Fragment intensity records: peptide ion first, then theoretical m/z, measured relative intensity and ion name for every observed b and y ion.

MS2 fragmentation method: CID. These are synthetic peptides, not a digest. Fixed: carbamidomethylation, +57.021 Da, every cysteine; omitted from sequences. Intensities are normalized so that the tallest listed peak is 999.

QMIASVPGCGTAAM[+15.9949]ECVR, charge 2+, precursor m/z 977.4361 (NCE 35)
274.187	1	y2
373.190	13	b3
434.218	9	y3
444.228	17	b4
505.723	2	y9^2+
531.260	9	b5
563.261	14	y4
614.249	9	y11^2+
630.328	83	b6
662.776	111	y12^2+
710.296	20	y5
712.310	24	y13^2+
727.381	2	b7
755.826	6	y14^2+
781.333	25	y6
784.402	3	b8
791.345	15	y15^2+
847.887	32	y16^2+
852.370	17	y7
913.407	25	y17^2+
944.433	10	b9
953.418	9	y8
1001.454	1	b10
1010.439	38	y9
1102.502	4	b11
1170.470	15	y10
1173.539	7	b12
1227.491	20	y11
1244.576	6	b13
1324.544	999	y12
1391.612	5	b14
1423.613	33	y13
1510.645	39	y14
1520.654	5	b15
1581.682	25	y15
1694.766	3	y16
1779.753	6	b17

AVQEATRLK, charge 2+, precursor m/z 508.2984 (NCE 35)
147.113	29	y1
171.113	96	b2
259.176	10	y4^2+
260.197	60	y2
294.695	13	y5^2+
299.171	102	b3
359.216	32	y6^2+
378.704	43	b7^2+
416.298	198	y3
423.246	558	y7^2+
428.214	106	b4
435.246	56	b8^2+
472.780	241	y8^2+
499.251	999	b5
517.346	220	y4
588.383	380	y5
600.299	25	b6
717.425	465	y6
756.400	157	b7
845.484	222	y7
869.484	180	b8
944.552	1	y8

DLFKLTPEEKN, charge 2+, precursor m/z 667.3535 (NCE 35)
229.118	79	b2
261.156	91	y2
359.174	6	y6^2+
359.710	1	b6^2+
376.187	127	b3
390.198	173	y3
408.237	1	b7^2+
479.764	76	y8^2+
504.282	114	b4
519.241	21	y4
537.279	11	b9^2+
553.298	222	y9^2+
601.327	130	b10^2+
609.840	502	y10^2+
616.294	952	y5
617.366	528	b5
717.341	550	y6
718.413	999	b6
815.466	18	b7
830.425	430	y7
944.509	336	b8
958.520	215	y8
1073.551	481	b9
1105.589	82	y9
1201.646	136	b10

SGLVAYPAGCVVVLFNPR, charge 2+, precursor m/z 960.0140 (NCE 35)
272.172	10	y2
357.213	14	b4
386.215	83	y3
428.250	62	b5
533.283	80	y4
552.305	1	y9^2+
591.314	192	b6
616.334	1	y11^2+
646.367	188	y5
664.861	75	y12^2+
688.366	13	b7
745.436	112	y6
746.392	206	y13^2+
759.404	26	b8
781.911	22	y14^2+
816.425	13	b9
831.445	25	y15^2+
844.504	51	y7
887.987	5	y16^2+
916.498	7	y17^2+
943.572	44	y8
976.456	11	b10
1075.524	27	b11
1103.603	31	y9
1160.625	70	y10
1174.593	66	b12
1231.662	33	y11
1273.661	96	b13
1328.714	999	y12
1386.745	48	b14
1491.778	109	y13
1533.813	59	b15
1562.815	52	y14
1647.856	39	b16
1661.883	2	y15
1744.909	3	b17
1774.967	1	y16

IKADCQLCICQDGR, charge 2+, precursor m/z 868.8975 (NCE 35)
242.186	2	b2
313.223	42	b3
347.167	83	y3
415.215	10	b7^2+
428.250	218	b4
475.226	148	y4
495.231	7	b8^2+
511.231	6	y8^2+
575.261	11	y9^2+
588.281	124	b5
635.257	760	y5
655.276	31	y10^2+
695.817	29	b11^2+
712.789	5	y11^2+
716.340	156	b6
748.308	460	y12^2+
748.341	460	y6
753.331	17	b12^2+
781.842	10	b13^2+
812.355	545	y13^2+
829.424	378	b7
908.371	999	y7
989.454	195	b8
1021.455	539	y8
1102.538	352	b9
1149.514	244	y9
1262.569	95	b10
1309.545	624	y10
1390.628	73	b11
1424.572	323	y11
1495.609	754	y12
1505.655	519	b12
1562.676	37	b13
1623.704	4	y13